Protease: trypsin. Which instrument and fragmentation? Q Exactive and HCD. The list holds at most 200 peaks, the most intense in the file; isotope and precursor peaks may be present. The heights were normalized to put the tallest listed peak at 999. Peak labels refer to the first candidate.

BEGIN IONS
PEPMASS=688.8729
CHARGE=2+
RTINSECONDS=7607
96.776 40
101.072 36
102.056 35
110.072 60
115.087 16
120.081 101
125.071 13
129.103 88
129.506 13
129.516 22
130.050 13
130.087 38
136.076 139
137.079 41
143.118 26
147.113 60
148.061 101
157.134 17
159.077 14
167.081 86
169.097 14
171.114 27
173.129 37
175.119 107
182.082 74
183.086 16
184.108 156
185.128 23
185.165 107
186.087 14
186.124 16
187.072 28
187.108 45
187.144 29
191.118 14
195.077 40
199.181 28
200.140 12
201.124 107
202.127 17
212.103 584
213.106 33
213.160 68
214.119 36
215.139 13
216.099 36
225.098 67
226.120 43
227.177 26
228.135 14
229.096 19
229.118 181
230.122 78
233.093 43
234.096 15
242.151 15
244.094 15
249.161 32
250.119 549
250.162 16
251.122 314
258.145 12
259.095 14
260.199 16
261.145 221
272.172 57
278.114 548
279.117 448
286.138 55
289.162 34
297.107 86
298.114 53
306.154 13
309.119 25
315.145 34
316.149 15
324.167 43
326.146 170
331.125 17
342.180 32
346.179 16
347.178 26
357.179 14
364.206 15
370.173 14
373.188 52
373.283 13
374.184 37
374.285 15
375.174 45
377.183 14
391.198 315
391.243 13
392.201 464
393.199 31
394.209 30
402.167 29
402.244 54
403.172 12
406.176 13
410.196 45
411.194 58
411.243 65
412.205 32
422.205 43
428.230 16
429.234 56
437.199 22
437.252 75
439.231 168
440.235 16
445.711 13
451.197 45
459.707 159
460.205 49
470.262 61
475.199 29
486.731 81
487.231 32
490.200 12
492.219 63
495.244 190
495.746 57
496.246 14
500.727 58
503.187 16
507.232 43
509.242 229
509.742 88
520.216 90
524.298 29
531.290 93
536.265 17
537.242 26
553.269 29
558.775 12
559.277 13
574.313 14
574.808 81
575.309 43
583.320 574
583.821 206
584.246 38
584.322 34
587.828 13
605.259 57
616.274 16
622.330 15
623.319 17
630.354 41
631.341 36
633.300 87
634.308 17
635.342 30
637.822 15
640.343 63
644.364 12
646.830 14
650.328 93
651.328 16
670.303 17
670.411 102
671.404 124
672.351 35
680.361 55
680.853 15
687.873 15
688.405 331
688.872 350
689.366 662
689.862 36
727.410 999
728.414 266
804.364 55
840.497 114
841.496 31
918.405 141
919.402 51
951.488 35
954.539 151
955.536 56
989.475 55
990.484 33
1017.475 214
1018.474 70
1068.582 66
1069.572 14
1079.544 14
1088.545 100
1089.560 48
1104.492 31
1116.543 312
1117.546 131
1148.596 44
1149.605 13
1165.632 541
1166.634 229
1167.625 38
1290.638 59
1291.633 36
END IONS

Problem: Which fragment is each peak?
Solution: y1 +R = 175.12, y2 +N = 289.16, y3 +L = 402.24, y4 +E = 531.29, y5 +V = 630.35, y6 +P = 727.41, y6²⁺ = 364.21, y7 +L = 840.50, y8 +N = 954.54, y9 +N = 1068.58, y10 +P = 1165.63, y10²⁺ = 583.32, y11²⁺ +N = 640.34, b2 +PN = 212.10, b5 +PNN = 537.24, b6 +L = 650.33, y10-NH3 = 1148.60, y10-H2O²⁺ = 574.31, y10-NH3²⁺ = 574.81, y11-H2O²⁺ = 631.34, b2-NH3 = 195.08, b4-NH3 = 406.18, b5-NH3 = 520.22, b6-NH3 = 633.30, a2 = 184.11, a6 = 622.33, precursor-NH3²⁺ = 680.36, precursor²⁺ = 688.87, NPN internal = 326.15, NNL internal = 342.18, ELN internal = 357.18, PNNL internal = 439.23, imm(E) = 102.06, b2+i = 213.11, PNNL internal+i = 440.24, y10-NH3²⁺+i = 575.31, y10²⁺+i = 583.82, y10²⁺+2i = 584.32, b6-NH3+i = 634.31, b6+i = 651.33, y6+i = 728.41, y7+i = 841.50, y8+i = 955.54, y10-NH3+i = 1149.61, y10+i = 1166.63

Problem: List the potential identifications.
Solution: PNPNNLPVELNR
Certainty: 99%